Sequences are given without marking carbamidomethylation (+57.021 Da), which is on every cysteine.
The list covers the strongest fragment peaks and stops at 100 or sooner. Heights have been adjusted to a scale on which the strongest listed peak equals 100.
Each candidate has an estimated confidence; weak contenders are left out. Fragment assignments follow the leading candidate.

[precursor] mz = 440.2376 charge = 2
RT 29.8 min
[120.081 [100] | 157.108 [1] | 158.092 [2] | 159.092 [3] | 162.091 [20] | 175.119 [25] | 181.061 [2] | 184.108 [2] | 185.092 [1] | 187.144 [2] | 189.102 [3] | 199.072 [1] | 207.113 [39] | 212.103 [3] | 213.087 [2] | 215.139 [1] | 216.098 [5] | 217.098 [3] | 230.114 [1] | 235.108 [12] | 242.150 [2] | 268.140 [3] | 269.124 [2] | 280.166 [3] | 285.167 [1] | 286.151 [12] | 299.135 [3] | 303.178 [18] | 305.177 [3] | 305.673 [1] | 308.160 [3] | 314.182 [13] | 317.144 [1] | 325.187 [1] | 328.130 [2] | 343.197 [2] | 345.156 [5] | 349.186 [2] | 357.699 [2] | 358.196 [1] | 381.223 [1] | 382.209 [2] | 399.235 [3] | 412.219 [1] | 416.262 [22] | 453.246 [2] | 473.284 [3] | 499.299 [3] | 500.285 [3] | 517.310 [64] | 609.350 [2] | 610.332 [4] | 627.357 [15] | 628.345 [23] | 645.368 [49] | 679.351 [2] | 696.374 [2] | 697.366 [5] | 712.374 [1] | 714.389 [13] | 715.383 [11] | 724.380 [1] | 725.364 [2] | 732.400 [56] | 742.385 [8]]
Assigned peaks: 120.081 -> Imm-F, 157.108 -> y1-H2O, 158.092 -> y1-NH3, 175.119 -> y1, 187.144 -> int. TL-CO, 207.113 -> a2, 212.103 -> int. QT-H2O, 215.139 -> int. TL, 216.098 -> int. SQ, 217.098 -> b2-H2O, 230.114 -> int. QT, 235.108 -> b2, 242.150 -> int. LQ, 285.167 -> y2-H2O, 286.151 -> y2-NH3, 299.135 -> int. SQT-H2O, 303.178 -> y2, 314.182 -> y5-H2O 2+, 317.144 -> int. SQT, 325.187 -> int. QTL-H2O, 343.197 -> int. QTL, 345.156 -> b3-H2O, 357.699 -> y6-H2O 2+, 399.235 -> y3-NH3, 416.262 -> y3, 499.299 -> y4-H2O, 500.285 -> y4-NH3, 517.310 -> y4, 627.357 -> y5-H2O, 628.345 -> y5-NH3, 645.368 -> y5, 714.389 -> y6-H2O, 732.400 -> y6
Matches: {"FSQTLQR": "99%"}
PTMs: none; Molecular formula: C38H62N12O12; Theoretical neutral mass: 878.4610 Da; Precursor mass error: -0.4 ppm; Explained intensity: 83%; From protein: Rho guanine nucleotide exchange factor 3 (ARHGEF3, Q9NR81); Location: 63-69; Precursor neutral mass: 878.461 Da; Order taken from the database: none

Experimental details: Species sampled: Homo sapiens. Digestion of the proteins employed trypsin. The method of fragmentation was HCD.